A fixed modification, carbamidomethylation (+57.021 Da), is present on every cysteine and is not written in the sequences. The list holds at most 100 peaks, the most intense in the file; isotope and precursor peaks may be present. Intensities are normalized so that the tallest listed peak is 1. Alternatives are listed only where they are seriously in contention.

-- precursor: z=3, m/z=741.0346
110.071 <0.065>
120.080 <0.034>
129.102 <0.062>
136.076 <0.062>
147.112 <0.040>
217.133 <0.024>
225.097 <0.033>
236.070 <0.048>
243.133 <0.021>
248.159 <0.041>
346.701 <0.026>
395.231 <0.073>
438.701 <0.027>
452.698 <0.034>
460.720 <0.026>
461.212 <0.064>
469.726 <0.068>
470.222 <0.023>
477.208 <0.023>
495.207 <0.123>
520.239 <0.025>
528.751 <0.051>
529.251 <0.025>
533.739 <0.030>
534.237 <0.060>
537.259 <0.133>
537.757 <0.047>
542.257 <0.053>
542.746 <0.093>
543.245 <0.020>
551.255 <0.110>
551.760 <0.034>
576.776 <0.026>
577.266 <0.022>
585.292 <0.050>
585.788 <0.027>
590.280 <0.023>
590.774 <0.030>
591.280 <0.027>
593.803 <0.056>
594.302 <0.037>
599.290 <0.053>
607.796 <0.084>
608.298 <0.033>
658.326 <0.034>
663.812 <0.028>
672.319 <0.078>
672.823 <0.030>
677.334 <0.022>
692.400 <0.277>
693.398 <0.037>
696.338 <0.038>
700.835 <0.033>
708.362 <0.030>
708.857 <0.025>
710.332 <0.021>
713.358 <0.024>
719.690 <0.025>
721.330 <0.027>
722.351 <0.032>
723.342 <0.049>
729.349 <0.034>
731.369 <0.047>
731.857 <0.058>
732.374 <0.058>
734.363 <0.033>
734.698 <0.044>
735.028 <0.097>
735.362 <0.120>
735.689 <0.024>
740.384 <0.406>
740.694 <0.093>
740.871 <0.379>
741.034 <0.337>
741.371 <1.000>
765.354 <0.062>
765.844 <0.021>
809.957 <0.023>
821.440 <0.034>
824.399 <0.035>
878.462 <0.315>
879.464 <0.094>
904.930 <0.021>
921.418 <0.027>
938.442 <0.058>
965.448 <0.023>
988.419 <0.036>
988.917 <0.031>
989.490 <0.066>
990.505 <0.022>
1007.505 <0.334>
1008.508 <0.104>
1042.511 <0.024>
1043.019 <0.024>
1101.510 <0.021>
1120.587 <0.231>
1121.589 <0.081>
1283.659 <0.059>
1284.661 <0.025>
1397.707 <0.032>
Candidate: HSKQSQQNYLEGEPSIFTK
ID confidence: near certain
Precursor error: +0.4 ppm | Share of listed intensity explained: 52% | Observed mass: 2220.082 Da | Residues the ladder does not order: K3-Q6, P14-I16
Ion assignments: 110.07 imm H | 120.08 imm F | 129.10 y1-H2O+ | 136.08 imm Y | 147.11 y1+ | 225.10 b2+ | 243.13 int(LE) | 248.16 y2+ | 346.70 y6++ | 395.23 y3+ | 460.72 b8-H2O++ | 461.21 b8-NH3++ | 469.73 b8++ | 520.24 int(NYLE) | 542.26 b9-H2O++ | 542.75 b9-NH3++ | 543.25 b9-NH3++ 13C | 551.26 b9++ | 551.76 b9++ 13C | 599.29 b10-NH3++ | 607.80 b10++ | 608.30 b10++ 13C | 663.81 b11-NH3++ | 672.32 b11++ | 672.82 b11++ 13C | 692.40 y6+ | 693.40 y6+ 13C | 696.34 b6+ | 700.84 b12++ | 735.03 p-H2O+++ | 735.36 p-H2O+++ 13C | 735.69 p-H2O+++ 13C2 | 741.03 p+++ | 765.35 b13++ | 821.44 y7+ | 824.40 b7+ | 878.46 y8+ | 879.46 y8+ 13C | 904.93 b16-H2O++ | 921.42 b8-NH3+ | 938.44 b8+ | 989.49 y9-H2O+ | 1007.51 y9+ | 1008.51 y9+ 13C | 1042.51 y18++ | 1043.02 y18++ 13C | 1101.51 b9+ | 1120.59 y10+ | 1121.59 y10+ 13C | 1283.66 y11+ | 1284.66 y11+ 13C | 1397.71 y12+

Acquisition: Experimental condition: run type: standard. Fragmentation by HCD. These are synthetic peptides, not a digest.